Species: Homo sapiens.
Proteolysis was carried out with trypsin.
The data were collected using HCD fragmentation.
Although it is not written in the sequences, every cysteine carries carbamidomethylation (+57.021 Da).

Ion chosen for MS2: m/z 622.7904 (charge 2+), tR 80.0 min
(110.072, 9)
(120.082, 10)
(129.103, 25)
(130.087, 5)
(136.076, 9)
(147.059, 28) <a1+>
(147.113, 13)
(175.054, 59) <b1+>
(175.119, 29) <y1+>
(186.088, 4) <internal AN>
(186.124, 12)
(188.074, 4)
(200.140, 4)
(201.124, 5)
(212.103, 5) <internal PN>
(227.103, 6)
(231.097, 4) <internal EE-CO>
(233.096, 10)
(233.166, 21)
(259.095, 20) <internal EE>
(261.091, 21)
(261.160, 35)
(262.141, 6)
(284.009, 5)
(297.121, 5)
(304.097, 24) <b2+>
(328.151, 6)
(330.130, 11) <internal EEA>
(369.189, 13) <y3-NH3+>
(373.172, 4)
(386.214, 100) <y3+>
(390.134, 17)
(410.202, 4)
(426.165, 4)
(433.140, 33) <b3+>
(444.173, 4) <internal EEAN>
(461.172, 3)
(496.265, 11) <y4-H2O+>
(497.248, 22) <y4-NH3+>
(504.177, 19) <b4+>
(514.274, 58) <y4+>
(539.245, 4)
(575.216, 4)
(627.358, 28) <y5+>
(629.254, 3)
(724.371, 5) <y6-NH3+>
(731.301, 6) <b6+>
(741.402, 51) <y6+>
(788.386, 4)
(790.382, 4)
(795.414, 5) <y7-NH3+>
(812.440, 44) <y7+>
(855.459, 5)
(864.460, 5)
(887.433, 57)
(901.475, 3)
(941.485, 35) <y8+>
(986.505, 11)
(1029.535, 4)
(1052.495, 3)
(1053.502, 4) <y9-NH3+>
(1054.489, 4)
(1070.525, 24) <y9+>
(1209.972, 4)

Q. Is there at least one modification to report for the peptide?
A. Yes, this peptide has carbamylation on the N-terminus.

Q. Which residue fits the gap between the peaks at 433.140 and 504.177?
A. The gap amounts to 71.037; the matching residue is alanine (A) at residue mass 71.037.

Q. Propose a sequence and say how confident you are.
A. {"(+43.01)-MEEANIQPNR": 0.99}

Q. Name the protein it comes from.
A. Leucine-rich PPR motif-containing protein, mitochondrial (LRPPRC, P42704), residues 188 to 197.

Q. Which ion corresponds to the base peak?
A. m/z 386.214 is y3+: the last 3 residues (PNR), charge 1+.